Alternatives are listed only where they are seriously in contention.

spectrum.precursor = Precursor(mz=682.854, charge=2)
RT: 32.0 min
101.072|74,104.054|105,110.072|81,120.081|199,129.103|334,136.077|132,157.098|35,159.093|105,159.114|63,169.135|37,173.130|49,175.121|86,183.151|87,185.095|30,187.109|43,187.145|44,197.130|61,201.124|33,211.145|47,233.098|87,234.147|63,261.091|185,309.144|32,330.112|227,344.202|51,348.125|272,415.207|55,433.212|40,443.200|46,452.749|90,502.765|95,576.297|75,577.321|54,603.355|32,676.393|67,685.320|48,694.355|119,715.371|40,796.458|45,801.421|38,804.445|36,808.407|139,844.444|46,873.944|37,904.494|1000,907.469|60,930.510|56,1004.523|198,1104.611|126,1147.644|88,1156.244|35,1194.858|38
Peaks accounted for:
104.05,imm M
120.08,imm F
159.11,SV-CO internal
173.13,SI-CO internal
175.12,y1
183.15,IP-CO internal
187.11,SV internal
201.12,SI internal
211.15,IP internal
233.10,a2
261.09,b2
330.11,b3-H2O
348.13,b3
433.21,VEGF internal
443.20,b4-H2O
452.75,y8(2+)
694.36,y6
904.49,y8
1104.61,y10
First choice: MESIPISVEGFR
Match probability: 90%
Alternative assignments: none
Explained intensity: 55%
Bonds covered: 5 of 11
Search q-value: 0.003
Protein: Transcription elongation factor GreA (greA, A0A4P6HQN0)
Location: 1-12
Observed mass: 1363.693 Da

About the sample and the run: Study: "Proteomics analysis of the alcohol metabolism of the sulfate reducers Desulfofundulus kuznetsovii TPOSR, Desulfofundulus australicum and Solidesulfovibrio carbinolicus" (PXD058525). The sample: material: cells; genotype: wild type; treatment: electron donor: ethanol; dose: 20 mM; medium: sulfate basal medium with cobalt and vitamin B12; time: mid-exponential phase. The protease here was trypsin. The mass spectrometer used was Orbitrap Exploris 480, with HCD as the fragmentation method.